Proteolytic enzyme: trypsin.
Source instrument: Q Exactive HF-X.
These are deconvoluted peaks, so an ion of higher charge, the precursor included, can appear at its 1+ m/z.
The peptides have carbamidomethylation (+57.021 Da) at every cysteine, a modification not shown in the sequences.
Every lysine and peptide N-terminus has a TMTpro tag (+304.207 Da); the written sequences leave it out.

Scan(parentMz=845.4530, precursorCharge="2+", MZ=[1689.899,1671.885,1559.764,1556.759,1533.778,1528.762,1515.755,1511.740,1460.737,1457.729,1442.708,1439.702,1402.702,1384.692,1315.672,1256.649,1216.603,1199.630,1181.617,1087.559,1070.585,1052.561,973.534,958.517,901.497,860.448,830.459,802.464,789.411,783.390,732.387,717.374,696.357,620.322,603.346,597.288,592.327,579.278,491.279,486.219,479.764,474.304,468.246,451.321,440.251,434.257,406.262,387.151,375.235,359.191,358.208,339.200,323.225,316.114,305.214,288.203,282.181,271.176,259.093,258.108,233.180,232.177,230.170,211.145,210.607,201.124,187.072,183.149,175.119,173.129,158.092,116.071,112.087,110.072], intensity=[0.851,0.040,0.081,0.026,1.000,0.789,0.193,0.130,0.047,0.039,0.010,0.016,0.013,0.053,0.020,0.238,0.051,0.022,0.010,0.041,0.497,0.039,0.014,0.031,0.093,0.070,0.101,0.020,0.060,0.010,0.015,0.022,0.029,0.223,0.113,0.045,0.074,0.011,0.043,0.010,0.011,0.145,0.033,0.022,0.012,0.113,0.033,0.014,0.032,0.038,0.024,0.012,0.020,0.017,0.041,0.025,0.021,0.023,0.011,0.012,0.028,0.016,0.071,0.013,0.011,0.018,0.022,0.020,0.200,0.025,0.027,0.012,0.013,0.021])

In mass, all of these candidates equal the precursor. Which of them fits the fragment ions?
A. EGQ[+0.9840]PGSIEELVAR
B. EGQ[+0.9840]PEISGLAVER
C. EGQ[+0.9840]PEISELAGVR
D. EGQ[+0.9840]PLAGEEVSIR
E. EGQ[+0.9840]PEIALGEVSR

D, that is, EGQ[+0.9840]PLAGEEVSIR. Compare the matched b and y ions: 9 for A, 9 for B, 9 for C, 23 for D and 9 for E.

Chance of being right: 0.99
What each peak is: 175.119: y(1), 288.203: y(2), 375.235: y(3), 474.304: y(4), 603.346: y(5), 732.387: y(6), 789.411: y(7), 860.448: y(8), 973.534: y(9), 1070.585: y(10), 1199.630: y(11), 1256.649: y(12), 434.257: b(1), 491.279: b(2), 620.322: b(3), 717.374: b(4), 830.459: b(5), 901.497: b(6), 958.517: b(7), 1087.559: b(8), 1216.603: b(9), 1315.672: b(10), 1402.702: b(11), 158.092: y(1)-NH3, 271.176: y(2)-NH3, 358.208: y(3)-NH3, 1181.617: y(11)-H2O, 1384.692: b(11)-H2O, 406.262: a(1), 592.327: a(3), 802.464: a(5), 1689.899: prec, 258.108: int. AGE, 282.181: int. PLA, 316.114: int. GEE, 339.200: int. PLAG, 387.151: int. AGEE, 468.246: int. PLAGE, 597.288: int. PLAGEE, 112.087: immonium R-NH3, 305.214: tag ion